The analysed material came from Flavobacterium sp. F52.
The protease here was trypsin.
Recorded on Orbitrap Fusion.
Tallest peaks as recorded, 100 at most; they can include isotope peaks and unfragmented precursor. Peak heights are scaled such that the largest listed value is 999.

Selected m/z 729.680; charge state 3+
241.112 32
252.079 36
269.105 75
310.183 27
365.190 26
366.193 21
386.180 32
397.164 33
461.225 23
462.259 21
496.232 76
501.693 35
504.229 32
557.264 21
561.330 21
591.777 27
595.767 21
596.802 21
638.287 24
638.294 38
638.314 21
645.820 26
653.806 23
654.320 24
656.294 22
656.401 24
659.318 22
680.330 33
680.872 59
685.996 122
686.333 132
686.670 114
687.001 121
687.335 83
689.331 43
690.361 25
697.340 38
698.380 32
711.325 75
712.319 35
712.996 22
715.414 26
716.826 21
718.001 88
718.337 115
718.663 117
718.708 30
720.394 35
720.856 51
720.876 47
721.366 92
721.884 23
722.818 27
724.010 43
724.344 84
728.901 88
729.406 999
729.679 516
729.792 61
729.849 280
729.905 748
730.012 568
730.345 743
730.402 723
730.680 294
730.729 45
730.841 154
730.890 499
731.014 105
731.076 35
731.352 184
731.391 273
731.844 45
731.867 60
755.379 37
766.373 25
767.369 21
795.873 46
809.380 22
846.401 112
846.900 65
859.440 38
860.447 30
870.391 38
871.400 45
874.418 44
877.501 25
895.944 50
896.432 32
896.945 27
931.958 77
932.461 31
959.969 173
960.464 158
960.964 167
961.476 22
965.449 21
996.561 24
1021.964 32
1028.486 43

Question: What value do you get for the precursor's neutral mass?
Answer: 2186.018 Da, the result of (m/z minus 1.00728) times 3.

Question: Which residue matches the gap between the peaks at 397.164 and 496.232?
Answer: Gap 99.068: valine (V), residue mass 99.068.

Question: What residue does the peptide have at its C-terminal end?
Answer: It is lysine (K).

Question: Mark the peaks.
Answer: precursor+++ at 729.679, y19++ at 959.969, y19++ 2nd isotope at 960.964, y19++ isotope at 960.464, y20+++ isotope at 686.333, y20+++ at 685.996, y20+++ 3rd isotope at 687.001, y20+++ 2nd isotope at 686.670, y16++ at 846.401, precursor-NH3+++ isotope at 724.344, b5 at 496.232, b2 at 269.105, y16++ isotope at 846.900, y17++ at 895.944, y15++ at 795.873, precursor-NH3+++ at 724.010, y20++ at 1028.486, y5-H2O at 638.294, y7 at 870.391, y6 at 755.379, b4 at 397.164, a2 at 241.112, y8++ at 504.229, HGAV internal at 365.190, b16++ at 766.373, b10-H2O++ at 461.225, y5 at 656.294, b14++ at 659.318, b15++ at 716.826

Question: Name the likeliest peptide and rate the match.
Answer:
- MHGAVTLGDGGALHDVTNMYK 0.99